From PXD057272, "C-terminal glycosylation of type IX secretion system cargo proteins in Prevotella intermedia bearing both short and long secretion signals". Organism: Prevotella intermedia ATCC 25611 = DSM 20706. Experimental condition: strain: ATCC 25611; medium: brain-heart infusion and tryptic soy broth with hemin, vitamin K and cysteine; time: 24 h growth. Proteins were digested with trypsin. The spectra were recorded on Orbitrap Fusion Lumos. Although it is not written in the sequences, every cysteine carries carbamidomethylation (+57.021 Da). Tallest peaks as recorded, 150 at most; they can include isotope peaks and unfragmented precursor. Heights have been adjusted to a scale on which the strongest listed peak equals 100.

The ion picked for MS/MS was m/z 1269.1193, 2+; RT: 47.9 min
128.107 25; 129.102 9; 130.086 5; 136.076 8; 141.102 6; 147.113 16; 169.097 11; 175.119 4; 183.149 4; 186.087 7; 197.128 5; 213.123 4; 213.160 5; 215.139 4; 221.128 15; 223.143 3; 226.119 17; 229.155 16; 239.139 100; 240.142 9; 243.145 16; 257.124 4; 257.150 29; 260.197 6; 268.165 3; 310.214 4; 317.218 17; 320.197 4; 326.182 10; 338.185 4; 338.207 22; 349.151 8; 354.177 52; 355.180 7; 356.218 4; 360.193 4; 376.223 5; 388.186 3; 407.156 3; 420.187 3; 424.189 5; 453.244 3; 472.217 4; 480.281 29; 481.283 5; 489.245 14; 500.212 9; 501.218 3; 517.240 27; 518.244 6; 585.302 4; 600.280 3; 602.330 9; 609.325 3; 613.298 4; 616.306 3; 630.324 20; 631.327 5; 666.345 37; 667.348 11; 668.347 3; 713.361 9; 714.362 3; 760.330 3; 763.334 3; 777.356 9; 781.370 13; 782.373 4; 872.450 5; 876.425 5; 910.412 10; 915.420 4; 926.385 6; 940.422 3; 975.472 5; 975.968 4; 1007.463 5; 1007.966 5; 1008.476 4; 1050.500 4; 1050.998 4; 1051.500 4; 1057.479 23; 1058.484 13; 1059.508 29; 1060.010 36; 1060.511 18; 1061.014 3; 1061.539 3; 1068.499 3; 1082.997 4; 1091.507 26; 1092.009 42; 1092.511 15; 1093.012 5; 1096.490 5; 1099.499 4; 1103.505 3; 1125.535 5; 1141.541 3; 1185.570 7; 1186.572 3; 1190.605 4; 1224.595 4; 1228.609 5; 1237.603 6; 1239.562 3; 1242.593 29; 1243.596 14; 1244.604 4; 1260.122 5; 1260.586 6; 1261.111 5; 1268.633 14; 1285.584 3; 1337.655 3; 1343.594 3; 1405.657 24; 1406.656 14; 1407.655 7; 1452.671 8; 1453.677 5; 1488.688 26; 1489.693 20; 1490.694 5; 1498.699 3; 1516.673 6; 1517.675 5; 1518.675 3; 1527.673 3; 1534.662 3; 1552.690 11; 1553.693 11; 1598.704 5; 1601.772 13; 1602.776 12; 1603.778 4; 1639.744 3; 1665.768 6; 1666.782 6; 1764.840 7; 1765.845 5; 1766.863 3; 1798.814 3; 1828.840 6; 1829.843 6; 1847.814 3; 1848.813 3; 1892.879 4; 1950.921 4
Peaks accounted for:
| m/z | ion |
|---|---|
| 147.113 | y1 |
| 260.197 | y2 |
| 317.218 | y3 |
| 480.281 | y4 |
| 609.325 | y5 |
| 666.345 | y6 |
| 781.370 | y7 |
| 910.412 | y8 |
| 1057.479 | y9 |
| 1185.570 | y10 |
| 1242.593 | y11 |
| 1405.657 | y12 |
| 1552.690 | y13 |
| 1665.768 | y14 |
| 1828.840 | y15 |
| 1007.463 | y17^2+ |
| 1091.507 | y19^2+ |
| 257.150 | b2 |
| 356.218 | b3 |
| 872.450 | b8 |
| 129.102 | y1-H2O |
| 130.086 | y1-NH3 |
| 1224.595 | y11-H2O |
| 613.298 | y11-NH3^2+ |
| 1488.688 | y13-CH4SO |
| 1534.662 | y13-H2O |
| 1601.772 | y14-CH4SO |
| 1764.840 | y15-CH4SO |
| 1059.508 | y19-CH4SO^2+ |
| 1082.997 | y19-NH3^2+ |
| 239.139 | b2-H2O |
| 338.207 | b3-H2O |
| 128.107 | a1 |
| 229.155 | a2 |
| 1260.122 | precursor-H2O^2+ |
| 1260.586 | precursor-NH3^2+ |
| 141.102 | int PA-CO |
| 169.097 | int PA |
| 186.087 | int GQ |
| 197.128 | int VP |
| 226.119 | int PAG |
| 257.124 | int AGQ |
| 268.165 | int VPA |
| 349.151 | int GQY |
| 354.177 | int PAGQ |
| 407.156 | int GEYG |
| 420.187 | int AGQY |
| 424.189 | int YIM(ox) |
| 517.240 | int PAGQY |
| 630.324 | int PAGQYI |
| 136.076 | immonium Y |
| 240.142 | b2-H2O M+1 |
| 355.180 | int PAGQ M+1 |
| 481.283 | y4 M+1 |
| 518.244 | int PAGQY M+1 |
| 631.327 | int PAGQYI M+1 |
| 667.348 | y6 M+1 |
| 668.347 | y6 M+2 |
| 782.373 | y7 M+1 |
| 1007.966 | y17^2+ M+1 |
| 1008.476 | y17^2+ M+2 |
| 1058.484 | y9 M+1 |
| 1060.010 | y19-CH4SO^2+ M+1 |
| 1060.511 | y19-CH4SO^2+ M+2 |
| 1061.014 | y19-CH4SO^2+ M+3 |
| 1092.009 | y19^2+ M+1 |
| 1092.511 | y19^2+ M+2 |
| 1093.012 | y19^2+ M+3 |
| 1186.572 | y10 M+1 |
| 1243.596 | y11 M+1 |
| 1244.604 | y11 M+2 |
| 1406.656 | y12 M+1 |
| 1407.655 | y12 M+2 |
| 1489.693 | y13-CH4SO M+1 |
| 1490.694 | y13-CH4SO M+2 |
| 1553.693 | y13 M+1 |
| 1602.776 | y14-CH4SO M+1 |
| 1603.778 | y14-CH4SO M+2 |
| 1666.782 | y14 M+1 |
| 1765.845 | y15-CH4SO M+1 |
| 1766.863 | y15-CH4SO M+2 |
| 1829.843 | y15 M+1 |
Match: (ac)-ITVPAGQYIM(ox)YGKFEDGEYGIK (favoured, 80%)